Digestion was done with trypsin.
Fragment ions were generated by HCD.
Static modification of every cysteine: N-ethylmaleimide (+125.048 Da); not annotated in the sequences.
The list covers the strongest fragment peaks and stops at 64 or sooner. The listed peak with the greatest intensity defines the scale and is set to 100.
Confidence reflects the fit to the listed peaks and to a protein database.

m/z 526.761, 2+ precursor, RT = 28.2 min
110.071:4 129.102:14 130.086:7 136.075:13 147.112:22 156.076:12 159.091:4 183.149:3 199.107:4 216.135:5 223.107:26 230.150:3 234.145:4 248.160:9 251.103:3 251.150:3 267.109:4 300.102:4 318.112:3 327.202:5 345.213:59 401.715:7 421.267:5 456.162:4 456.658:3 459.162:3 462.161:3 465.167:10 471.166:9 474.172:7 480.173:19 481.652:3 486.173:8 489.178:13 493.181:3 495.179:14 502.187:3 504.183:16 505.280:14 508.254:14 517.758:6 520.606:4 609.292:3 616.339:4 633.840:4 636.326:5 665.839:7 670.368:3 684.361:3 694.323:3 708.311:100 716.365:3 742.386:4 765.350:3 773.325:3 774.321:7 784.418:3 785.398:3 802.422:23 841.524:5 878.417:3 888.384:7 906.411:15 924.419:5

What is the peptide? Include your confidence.
SYWRDPTK, probability 0.98

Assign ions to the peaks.
129.102: y1-H2O
130.086: y1-NH3
136.075: imm Y
147.112: y1
159.091: imm W
199.107: int. PT
223.107: a2
230.150: y2-H2O
248.160: y2
251.103: b2
327.202: y3-H2O
345.213: y3
401.715: y6++
517.758: precursor-H2O++
616.339: y5
708.311: b5
784.418: y6-H2O
785.398: y6-NH3
802.422: y6
878.417: a7
906.411: b7

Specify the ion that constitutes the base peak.
You are looking at b5 at m/z 708.311, which corresponds to the first 5 residues (SYWRD), charge 1+.

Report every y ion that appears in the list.
y1, y2, y3, y5 and y6.

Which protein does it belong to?
RHTO0S04e00122g1_1 (RHTO0S_04e00122g, A0A061AWG8, Rhodotorula toruloides), residues 10 to 17 (other genes whose proteins hold it: 1).

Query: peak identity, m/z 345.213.
m/z 345.213 = y3; the last 3 residues (PTK), charge 1+.